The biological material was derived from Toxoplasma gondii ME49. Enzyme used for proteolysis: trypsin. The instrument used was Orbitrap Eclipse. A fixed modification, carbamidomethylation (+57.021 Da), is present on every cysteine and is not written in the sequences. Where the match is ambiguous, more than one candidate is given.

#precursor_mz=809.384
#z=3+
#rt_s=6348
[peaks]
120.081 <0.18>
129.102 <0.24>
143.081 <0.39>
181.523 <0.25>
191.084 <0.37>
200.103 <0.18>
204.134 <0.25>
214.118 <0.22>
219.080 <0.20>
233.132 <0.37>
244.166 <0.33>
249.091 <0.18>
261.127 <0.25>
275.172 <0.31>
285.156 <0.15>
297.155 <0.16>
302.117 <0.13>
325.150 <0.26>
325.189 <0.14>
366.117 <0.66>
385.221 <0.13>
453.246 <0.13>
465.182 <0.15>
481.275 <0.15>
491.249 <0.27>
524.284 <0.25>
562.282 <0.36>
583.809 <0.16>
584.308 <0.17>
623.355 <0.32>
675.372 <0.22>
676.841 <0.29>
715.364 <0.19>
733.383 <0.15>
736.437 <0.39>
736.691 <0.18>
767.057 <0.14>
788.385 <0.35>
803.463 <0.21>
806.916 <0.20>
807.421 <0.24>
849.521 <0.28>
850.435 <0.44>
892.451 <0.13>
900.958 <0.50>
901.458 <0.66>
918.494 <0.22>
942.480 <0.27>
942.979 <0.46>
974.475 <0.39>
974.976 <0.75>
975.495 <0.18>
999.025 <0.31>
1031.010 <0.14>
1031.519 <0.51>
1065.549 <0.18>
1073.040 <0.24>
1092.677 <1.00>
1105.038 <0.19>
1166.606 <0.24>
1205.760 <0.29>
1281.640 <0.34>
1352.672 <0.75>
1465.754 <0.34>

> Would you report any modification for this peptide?
Yes. What should be reported: oxidation on M3 and oxidation on M5.

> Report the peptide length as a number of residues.
Its length is 22 residues.

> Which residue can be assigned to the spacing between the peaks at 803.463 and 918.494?
The gap is 115.031, which matches aspartate (D), residue mass 115.027.

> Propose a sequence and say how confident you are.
{"SMM[+15.9949]IM[+15.9949]TSFIADTFDKIASEAGK": "95%"}

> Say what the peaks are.
y2 at 204.134 | y3 at 275.172 | y5 at 491.249 | y6 at 562.282 | y7 at 675.372 | y8 at 803.463 | y9 at 918.494 | y10 at 1065.549 | y11 at 1166.606 | y11^2 at 583.809 | y12 at 1281.640 | y13 at 1352.672 | y13^2 at 676.841 | y14 at 1465.754 | y14^2 at 733.383 | y15^2 at 806.916 | y16^2 at 850.435 | y17^2 at 900.958 | y18^2 at 974.475 | y19^2 at 1031.010 | y20^3 at 736.691 | b2 at 219.080 | b3 at 366.117 | y1-H2O at 129.102 | y9-NH3 at 901.458 | y10-H2O^2 at 524.284 | y17-NH3^2 at 892.451 | y18-CH4SO^2 at 942.480 | b3-CH4SO at 302.117 | a2 at 191.084 | M[+15.9949]I-CO internal at 233.132 | M[+15.9949]T internal at 249.091 | M[+15.9949]I internal at 261.127 | immonium F at 120.081 | y11^2 M+1 at 584.308 | y15^2 M+1 at 807.421 | y18-CH4SO^2 M+1 at 942.979 | y18^2 M+1 at 974.976